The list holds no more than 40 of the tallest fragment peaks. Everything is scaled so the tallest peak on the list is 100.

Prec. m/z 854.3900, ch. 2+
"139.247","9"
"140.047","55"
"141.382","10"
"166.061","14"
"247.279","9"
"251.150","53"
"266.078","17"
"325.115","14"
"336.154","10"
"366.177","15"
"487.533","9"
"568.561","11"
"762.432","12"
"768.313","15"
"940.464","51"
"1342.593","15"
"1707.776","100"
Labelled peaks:
940.464  y9
1342.593  y13
251.150  b2 +IH
366.177  b3 +D
768.313  b7
1707.776  precursor
Possible peptides:
#1 IHDGSEEPATHNAMAK - low
Neutral mass: 1706.765 Da

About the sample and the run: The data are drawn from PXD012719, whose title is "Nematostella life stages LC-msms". In terms of species, the sample is from Nematostella vectensis. The proteins had been digested by trypsin. Instrument | Q Exactive. The software merged each recognised isotope cluster into one peak at charge 1.